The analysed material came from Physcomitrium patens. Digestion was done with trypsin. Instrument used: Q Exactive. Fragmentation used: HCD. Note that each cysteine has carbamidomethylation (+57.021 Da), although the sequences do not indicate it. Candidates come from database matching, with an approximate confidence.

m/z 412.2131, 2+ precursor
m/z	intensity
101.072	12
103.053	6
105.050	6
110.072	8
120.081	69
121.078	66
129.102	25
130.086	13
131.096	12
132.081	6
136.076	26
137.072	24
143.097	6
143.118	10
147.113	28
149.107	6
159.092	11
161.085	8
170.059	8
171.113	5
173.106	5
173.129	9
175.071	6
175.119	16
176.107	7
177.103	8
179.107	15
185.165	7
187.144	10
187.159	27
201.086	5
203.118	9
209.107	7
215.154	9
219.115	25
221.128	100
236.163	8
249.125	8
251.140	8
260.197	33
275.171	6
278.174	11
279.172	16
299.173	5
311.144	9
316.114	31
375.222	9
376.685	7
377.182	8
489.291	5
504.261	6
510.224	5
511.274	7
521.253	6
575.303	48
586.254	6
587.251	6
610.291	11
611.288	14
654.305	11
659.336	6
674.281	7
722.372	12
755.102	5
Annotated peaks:
- 120.081: imm(F)
- 129.102: y(1)-H2O
- 130.086: y(1)-NH3
- 147.113: y(1)
- 221.128: a(2)
- 249.125: b(2)
- 260.197: y(2)
- 316.114: AED internal
- 375.222: y(3)
- 504.261: y(4)
- 575.303: y(5)
- 722.372: y(6)
Assignment: TFAEDLK 99%
Modifications: none; Theoretical neutral mass: 822.4123 Da; Precursor mass error: -0.8 ppm; Intensity explained: 41%; From protein: AMP-dependent synthetase/ligase domain-containing protein (LOC112274105, A9U3Q4); Protein positions: 687-693; Species: Physcomitrium patens; Measured neutral mass: 822.412 Da; Order not fixed by the main ion series: none